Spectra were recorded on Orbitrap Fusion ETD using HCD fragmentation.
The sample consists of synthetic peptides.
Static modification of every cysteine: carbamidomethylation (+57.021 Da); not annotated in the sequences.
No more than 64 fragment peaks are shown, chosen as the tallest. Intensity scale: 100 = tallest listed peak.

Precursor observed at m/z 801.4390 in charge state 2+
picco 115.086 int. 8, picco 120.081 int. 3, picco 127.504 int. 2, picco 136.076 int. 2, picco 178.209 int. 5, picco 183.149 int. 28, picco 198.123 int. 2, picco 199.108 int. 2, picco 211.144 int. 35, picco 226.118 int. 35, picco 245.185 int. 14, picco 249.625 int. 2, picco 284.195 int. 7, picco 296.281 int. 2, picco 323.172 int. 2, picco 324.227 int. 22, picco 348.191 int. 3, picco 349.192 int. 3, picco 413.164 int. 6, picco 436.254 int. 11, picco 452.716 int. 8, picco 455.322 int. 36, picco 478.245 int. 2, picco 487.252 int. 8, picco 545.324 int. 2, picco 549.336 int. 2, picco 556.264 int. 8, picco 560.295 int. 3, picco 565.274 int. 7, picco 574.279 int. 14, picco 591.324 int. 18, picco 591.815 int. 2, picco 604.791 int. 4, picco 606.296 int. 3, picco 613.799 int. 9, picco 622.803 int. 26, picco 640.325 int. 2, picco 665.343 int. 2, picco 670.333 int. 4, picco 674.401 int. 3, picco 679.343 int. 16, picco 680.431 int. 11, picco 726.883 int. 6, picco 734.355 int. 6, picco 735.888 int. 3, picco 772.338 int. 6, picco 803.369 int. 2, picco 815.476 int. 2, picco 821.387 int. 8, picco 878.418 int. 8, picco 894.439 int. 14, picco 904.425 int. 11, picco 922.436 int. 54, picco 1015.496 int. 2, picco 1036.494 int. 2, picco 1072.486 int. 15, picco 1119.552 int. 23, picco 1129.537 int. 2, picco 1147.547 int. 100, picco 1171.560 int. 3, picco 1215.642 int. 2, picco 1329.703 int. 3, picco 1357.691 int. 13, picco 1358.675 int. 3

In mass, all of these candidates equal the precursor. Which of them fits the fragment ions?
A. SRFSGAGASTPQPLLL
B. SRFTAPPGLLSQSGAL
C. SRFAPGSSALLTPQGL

Candidate A: SRFSGAGASTPQPLLL.

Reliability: 0.99
Assignments: [(120.081, "Imm-F"), (183.149, "internal PL-CO"), (198.123, "internal PQ-CO"), (199.108, "internal TP"), (211.144, "internal PL"), (226.118, "internal PQ"), (245.185, "y(2)"), (323.172, "internal PQP"), (324.227, "internal PLL"), (436.254, "internal PQPL"), (452.716, "b(10)-H2O++"), (455.322, "y(4)"), (478.245, "b(4)"), (549.336, "internal PQPLL"), (565.274, "b(12)-H2O++"), (574.279, "b(12)++"), (606.296, "b(6)"), (613.799, "b(13)-H2O++"), (622.803, "b(13)++"), (670.333, "b(14)-H2O++"), (679.343, "b(14)++"), (680.431, "y(6)"), (726.883, "b(15)-H2O++"), (734.355, "b(8)"), (735.888, "b(15)++"), (803.369, "b(9)-H2O"), (821.387, "b(9)"), (894.439, "a(10)"), (904.425, "b(10)-H2O"), (922.436, "b(10)"), (1119.552, "a(12)"), (1129.537, "b(12)-H2O"), (1147.547, "b(12)"), (1357.691, "b(14)")]